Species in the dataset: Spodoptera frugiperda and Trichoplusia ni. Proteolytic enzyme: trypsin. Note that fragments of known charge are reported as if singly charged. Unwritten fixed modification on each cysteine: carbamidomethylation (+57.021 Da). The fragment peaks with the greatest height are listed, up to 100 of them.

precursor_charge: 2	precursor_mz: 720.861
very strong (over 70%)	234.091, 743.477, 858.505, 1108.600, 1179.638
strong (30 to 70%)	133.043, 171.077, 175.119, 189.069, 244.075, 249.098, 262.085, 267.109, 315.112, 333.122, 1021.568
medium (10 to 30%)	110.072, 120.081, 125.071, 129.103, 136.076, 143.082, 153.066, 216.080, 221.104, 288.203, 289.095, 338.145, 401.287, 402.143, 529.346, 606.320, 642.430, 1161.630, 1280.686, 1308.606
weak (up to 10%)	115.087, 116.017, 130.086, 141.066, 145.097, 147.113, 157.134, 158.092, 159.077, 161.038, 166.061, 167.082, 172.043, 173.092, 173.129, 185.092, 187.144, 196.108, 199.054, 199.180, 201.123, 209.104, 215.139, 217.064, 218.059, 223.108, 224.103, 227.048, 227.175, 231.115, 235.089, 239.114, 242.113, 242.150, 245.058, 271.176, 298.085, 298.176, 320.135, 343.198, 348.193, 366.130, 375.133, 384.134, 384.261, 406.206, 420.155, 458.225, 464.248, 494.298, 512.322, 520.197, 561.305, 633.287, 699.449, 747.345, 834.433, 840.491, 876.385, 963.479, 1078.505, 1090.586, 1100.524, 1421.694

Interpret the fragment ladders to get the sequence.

At charge 2+, a precursor m/z of 720.861 gives a neutral mass of 1439.707 Da.

y series, C-terminal residue first, counted from water plus a proton (19.018):
y1 175.119: +156.101 = R
y2 288.203: +113.084 = L/I
y3 401.287: +113.084 = L/I
y4 529.346: +128.059 = Q
y5 642.430: +113.084 = L/I
y6 743.477: +101.047 = T
y7 858.505: +115.028 = D
y8 1021.568: +163.063 = Y
y9 1108.600: +87.032 = S
y10 1179.638: +71.038 = A
y11 1280.686: +101.048 = T
From the final y ion to the full peptide (MH+): 160.03 = C(+57.02)

Stepping through the b ions from the N-terminus, beginning from a proton (1.007):
b2 262.085: +261.078 = possibly C(+57.02) + T, or M(+15.99) + N
b3 333.122: +71.037 = A
b4 420.155: +87.033 = S

The peptide in the match is CTASYDTIQIIR, at 1439.708 Da by calculation. The masses do not tell L from I, so that choice is not read from the ladders.

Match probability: 99%
Peak annotations: y1 (175.119), y2 (288.203), y3 (401.287), y4 (529.346), y5 (642.430), y6 (743.477), y7 (858.505), y8 (1021.568), y9 (1108.600), y10 (1179.638), y11 (1280.686), b2 (262.085), b3 (333.122), b4 (420.155), y1-NH3 (158.092), y2-NH3 (271.176), y3-NH3 (384.261), y4-NH3 (512.322), y7-H2O (840.491), y9-H2O (1090.586), y10-H2O (1161.630), b2-H2O (244.075), b3-H2O (315.112), b4-H2O (402.143), a1 (133.043), a2 (234.091), internal AS-H2O (141.066), internal TA-CO (145.097), internal AS (159.077), internal TA (173.092), internal TI-CO (187.144), internal II-CO (199.180), internal TI (215.139), internal II (227.175), internal IQ (242.150), internal TIQ (343.198), internal SYD (366.130), internal DTIQ (458.225), immonium Y (136.076)